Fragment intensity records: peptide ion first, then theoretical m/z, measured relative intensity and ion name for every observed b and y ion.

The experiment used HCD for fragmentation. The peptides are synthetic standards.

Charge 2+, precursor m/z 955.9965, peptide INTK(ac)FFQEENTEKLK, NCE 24
[147.113,6] y1
[228.134,8] b2
[260.197,17] y2
[329.182,7] b3
[388.292,15] y3
[499.287,16] b4
[618.382,7] y5
[646.356,17] b5
[732.425,5] y6
[791.909,22] y12++
[793.424,14] b6
[842.433,100] y13++
[861.468,19] y7
[882.944,6] b14++
[899.455,53] y14++
[990.510,34] y8
[1118.569,32] y9
[1265.637,73] y10
[1394.659,6] b11
[1412.706,83] y11
[1582.811,8] y12

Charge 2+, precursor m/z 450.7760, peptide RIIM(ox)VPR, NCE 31
[175.119,100] y1
[265.660,25] b4++
[270.192,12] b2
[272.172,48] y2
[371.240,25] y3
[383.277,27] b3
[518.276,10] y4
[530.312,48] b4
[629.380,98] b5
[631.360,45] y5
[726.433,12] b6
[744.444,67] y6

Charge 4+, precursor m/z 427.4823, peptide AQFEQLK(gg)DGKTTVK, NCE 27
[147.113,33] y1
[200.103,71] b2
[224.642,2] y4++
[246.181,9] y2
[288.689,3] y5++
[317.200,69] y6++
[347.171,14] b3
[347.229,8] y3
[368.552,3] y9+++
[374.714,22] y7++
[411.238,3] y10+++
[448.277,30] y4
[454.253,3] y11+++
[476.214,16] b4
[495.783,100] y8++
[503.275,35] y12+++
[520.939,4] b13+++
[552.325,80] y9++
[576.372,3] y5
[604.273,9] b5
[616.354,44] y10++
[630.323,3] b10++
[633.393,17] y6
[680.875,39] y11++
[748.420,29] y7
[754.409,3] y12++
[990.558,6] y8
[1103.642,4] y9

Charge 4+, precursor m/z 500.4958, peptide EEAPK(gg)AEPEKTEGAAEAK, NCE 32
[147.113,10] y1
[218.150,23] y2
[259.092,8] b2
[330.130,3] b3
[347.193,4] y3
[377.528,16] y11+++
[388.693,1] y8++
[418.230,8] y4
[444.221,2] y13+++
[452.740,13] y9++
[489.267,3] y5
[517.262,5] y10++
[524.934,1] y14+++
[546.288,18] y6
[557.285,17] y15+++
[565.788,100] y11++
[580.964,4] y16+++
[612.299,3] b10++
[618.290,1] b17+++
[630.309,4] y12++
[665.828,7] y13++
[669.320,2] b5
[675.331,10] y7
[740.357,2] b6
[776.378,26] y8
[786.897,2] y14++
[835.423,1] y15++
[904.473,16] y9
[1033.516,5] y10
[1130.569,2] y11

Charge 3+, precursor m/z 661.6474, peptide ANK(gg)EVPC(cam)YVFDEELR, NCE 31
[175.119,6] y1
[186.087,3] b2
[288.203,9] y2
[377.198,3] b6++
[404.695,4] y6++
[417.246,5] y3
[428.225,4] b3
[454.230,2] y7++
[457.213,4] b7++
[538.745,6] b8++
[546.288,22] y4
[557.268,7] b4
[588.279,1] b9++
[615.777,1] y9++
[656.336,34] b5
[661.315,43] y5
[664.303,22] y10++
[713.837,1] y11++
[753.389,4] b6
[808.384,100] y6
[848.370,1] b13++
[907.452,36] y7
[913.420,16] b7
[1070.515,21] y8
[1076.483,14] b8
[1175.551,3] b9
[1230.546,5] y9
[1327.599,3] y10

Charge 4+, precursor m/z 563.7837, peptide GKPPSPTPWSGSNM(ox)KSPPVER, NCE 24
[175.119,2] y1
[186.124,24] b2
[282.661,4] b6++
[283.176,1] b3
[299.171,2] y5++
[333.184,21] b7++
[381.711,6] b8++
[435.547,1] y12+++
[467.261,6] b5
[474.751,5] b9++
[480.253,12] y8++
[500.283,3] y4
[518.267,3] b10++
[529.924,100] y14+++
[537.274,8] y9++
[564.314,28] b6
[580.790,2] y10++
[590.293,1] b12++
[595.958,3] y16+++
[597.336,11] y5
[609.301,19] y11++
[652.817,52] y12++
[657.319,2] y18+++
[665.362,38] b7
[689.670,37] y19+++
[745.856,23] y13++
[794.383,73] y14++
[812.462,1] y7
[844.907,2] y15++
[893.433,1] y16++
[948.494,1] b9

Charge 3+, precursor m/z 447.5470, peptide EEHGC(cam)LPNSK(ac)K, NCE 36
[147.113,16] y1
[308.177,42] y5++
[317.218,45] y2
[396.151,27] b3
[404.250,71] y3
[453.173,30] b4
[518.293,76] y4
[613.203,83] b5
[615.346,100] y5
[726.288,15] b6